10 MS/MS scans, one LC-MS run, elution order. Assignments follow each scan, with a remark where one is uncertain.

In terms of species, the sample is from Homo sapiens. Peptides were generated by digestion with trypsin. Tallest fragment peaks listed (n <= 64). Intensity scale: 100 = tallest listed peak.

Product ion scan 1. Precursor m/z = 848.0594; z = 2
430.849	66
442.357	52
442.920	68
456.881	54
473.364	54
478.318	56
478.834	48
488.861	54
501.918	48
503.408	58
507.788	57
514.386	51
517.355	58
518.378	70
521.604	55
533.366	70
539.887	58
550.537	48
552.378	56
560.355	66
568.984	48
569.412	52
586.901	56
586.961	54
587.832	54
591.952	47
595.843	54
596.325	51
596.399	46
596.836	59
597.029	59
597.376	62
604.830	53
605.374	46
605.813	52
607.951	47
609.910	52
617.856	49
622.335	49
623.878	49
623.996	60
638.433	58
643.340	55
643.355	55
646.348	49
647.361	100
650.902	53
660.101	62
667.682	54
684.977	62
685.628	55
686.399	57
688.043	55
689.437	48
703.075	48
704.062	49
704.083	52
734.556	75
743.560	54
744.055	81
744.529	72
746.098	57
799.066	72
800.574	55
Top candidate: unassigned
Precursor neutral mass: 1694.104 Da

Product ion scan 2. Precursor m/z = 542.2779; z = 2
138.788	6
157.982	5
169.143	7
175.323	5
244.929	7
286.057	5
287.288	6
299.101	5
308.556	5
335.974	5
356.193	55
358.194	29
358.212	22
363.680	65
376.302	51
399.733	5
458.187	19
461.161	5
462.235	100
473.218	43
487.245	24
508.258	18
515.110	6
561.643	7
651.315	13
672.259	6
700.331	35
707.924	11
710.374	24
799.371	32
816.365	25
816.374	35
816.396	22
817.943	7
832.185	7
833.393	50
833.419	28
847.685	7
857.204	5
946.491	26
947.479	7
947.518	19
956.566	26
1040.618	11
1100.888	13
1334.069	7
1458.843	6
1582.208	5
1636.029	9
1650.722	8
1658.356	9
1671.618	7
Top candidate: HLQEAEQTK (low)
Precursor neutral mass: 1082.541 Da
Interpreted peaks: {"y3-H2O": 358.212, "y4-H2O": 487.245, "b4": 508.258, "y7-NH3": 816.374, "y7": 833.393, "y8": 946.491}

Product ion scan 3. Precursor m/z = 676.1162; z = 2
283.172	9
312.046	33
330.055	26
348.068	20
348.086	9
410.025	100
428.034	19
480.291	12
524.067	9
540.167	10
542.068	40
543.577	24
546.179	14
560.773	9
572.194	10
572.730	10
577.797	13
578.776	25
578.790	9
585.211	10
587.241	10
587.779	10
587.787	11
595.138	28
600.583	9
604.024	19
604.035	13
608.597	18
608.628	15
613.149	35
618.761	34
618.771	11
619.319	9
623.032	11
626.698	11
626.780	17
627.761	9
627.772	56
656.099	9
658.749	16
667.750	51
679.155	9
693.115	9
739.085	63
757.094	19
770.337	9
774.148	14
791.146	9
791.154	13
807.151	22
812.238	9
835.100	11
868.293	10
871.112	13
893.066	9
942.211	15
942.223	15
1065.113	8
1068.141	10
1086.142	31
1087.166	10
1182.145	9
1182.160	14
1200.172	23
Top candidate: unknown
Precursor neutral mass: 1350.218 Da

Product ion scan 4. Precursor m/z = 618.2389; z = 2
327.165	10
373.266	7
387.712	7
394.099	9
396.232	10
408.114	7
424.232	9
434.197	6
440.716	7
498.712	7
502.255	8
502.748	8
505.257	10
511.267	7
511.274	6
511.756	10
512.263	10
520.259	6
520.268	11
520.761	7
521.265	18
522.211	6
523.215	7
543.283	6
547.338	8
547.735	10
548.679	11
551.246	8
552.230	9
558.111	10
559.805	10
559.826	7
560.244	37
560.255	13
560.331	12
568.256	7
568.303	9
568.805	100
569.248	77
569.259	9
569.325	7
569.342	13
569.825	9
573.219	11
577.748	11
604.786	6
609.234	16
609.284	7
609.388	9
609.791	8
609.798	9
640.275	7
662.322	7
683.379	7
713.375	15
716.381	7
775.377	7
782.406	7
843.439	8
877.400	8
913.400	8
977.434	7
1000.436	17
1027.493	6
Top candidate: no confident match
Precursor neutral mass: 1234.463 Da

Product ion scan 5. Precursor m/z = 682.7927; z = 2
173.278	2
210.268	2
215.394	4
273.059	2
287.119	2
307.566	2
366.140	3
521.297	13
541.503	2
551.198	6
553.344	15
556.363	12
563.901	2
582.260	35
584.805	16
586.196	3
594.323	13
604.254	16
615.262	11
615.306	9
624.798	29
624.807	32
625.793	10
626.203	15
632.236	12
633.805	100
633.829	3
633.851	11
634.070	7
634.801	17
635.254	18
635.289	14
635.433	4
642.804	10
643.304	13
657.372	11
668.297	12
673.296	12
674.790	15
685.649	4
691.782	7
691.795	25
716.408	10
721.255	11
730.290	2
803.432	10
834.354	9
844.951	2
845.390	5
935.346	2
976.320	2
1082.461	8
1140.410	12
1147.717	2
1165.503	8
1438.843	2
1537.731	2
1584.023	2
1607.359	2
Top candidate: unassigned
Precursor neutral mass: 1363.571 Da

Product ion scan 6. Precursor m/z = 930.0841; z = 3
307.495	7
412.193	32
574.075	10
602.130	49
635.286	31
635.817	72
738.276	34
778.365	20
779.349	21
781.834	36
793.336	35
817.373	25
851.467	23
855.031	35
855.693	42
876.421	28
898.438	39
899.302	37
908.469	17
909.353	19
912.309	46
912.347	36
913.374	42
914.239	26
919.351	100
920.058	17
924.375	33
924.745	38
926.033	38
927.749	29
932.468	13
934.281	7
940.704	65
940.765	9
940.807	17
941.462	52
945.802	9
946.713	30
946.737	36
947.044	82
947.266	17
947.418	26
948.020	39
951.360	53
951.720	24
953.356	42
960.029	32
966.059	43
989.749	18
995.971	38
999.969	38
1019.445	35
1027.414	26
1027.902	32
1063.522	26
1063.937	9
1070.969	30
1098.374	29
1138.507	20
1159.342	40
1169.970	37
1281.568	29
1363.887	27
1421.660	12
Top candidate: unknown
Precursor neutral mass: 2787.230 Da

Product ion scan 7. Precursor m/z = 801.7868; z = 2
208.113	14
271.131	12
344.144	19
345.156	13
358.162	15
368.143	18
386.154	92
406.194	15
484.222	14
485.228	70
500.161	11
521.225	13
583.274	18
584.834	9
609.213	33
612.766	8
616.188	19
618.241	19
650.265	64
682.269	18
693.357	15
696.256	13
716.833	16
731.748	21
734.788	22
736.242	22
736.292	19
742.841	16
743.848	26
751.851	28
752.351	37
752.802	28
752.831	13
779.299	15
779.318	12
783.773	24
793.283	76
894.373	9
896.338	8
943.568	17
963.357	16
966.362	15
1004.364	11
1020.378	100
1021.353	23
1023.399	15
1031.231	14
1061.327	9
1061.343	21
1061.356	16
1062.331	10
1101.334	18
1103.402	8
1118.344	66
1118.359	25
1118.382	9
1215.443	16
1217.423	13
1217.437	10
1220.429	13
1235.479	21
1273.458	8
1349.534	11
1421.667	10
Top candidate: T[Phospho]GFGGVS[Phospho]C[Carbamidomethyl]DRC[Carbamidomethyl]AR (low)
Precursor neutral mass: 1601.559 Da
Interpreted peaks: {"b4-H3PO4": 345.156, "y3": 406.194, "b5": 500.161, "prec-H3PO4++": 752.802, "prec-NH3++": 793.283, "y7": 1004.364, "y8": 1103.402, "y10": 1217.437}

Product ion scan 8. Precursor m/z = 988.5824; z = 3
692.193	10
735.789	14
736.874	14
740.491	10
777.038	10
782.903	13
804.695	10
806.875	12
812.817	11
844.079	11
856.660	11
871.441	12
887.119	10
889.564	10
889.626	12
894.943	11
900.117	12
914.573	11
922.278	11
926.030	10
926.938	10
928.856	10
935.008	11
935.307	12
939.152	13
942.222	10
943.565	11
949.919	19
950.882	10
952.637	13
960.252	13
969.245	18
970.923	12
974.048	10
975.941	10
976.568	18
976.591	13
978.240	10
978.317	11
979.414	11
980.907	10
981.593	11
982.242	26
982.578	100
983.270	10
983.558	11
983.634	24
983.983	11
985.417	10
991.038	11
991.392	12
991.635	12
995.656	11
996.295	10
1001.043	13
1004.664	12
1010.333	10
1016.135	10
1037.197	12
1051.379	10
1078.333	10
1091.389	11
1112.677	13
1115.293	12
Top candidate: no reliable match
Precursor neutral mass: 2962.725 Da

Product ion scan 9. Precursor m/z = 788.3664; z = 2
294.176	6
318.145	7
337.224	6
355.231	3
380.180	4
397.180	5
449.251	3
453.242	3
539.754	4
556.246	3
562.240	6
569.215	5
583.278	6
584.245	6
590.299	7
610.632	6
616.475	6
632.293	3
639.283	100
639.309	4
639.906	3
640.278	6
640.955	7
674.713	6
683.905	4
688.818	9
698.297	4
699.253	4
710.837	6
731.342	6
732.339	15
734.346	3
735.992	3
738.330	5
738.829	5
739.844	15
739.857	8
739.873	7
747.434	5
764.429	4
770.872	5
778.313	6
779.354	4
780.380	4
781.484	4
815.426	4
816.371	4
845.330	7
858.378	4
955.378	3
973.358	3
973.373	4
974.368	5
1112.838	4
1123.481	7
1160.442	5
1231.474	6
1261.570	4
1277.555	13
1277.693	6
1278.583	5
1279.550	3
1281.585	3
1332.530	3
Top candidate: AQVPGPLT[Phospho]PEMEAR (low)
Precursor neutral mass: 1574.718 Da
Interpreted peaks: {"b5": 453.242, "y9++": 562.240, "y11-H3PO4++": 590.299, "y11++": 639.283, "y12++": 688.818, "y6": 732.339, "prec-H2O++": 779.354, "y9": 1123.481, "y11": 1277.555}

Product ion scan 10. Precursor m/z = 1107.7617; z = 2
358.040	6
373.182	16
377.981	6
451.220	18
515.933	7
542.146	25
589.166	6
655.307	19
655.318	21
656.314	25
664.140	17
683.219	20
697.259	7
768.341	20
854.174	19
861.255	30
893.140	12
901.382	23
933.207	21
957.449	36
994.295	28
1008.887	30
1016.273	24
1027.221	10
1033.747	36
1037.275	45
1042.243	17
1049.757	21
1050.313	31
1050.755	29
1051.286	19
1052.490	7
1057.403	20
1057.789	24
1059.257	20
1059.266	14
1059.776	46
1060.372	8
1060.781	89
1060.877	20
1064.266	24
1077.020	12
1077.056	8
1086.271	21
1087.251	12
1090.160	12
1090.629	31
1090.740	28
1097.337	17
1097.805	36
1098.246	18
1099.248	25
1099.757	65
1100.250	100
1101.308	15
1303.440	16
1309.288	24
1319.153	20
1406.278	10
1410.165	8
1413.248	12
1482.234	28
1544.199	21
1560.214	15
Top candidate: no peptide assigned
Precursor neutral mass: 2213.509 Da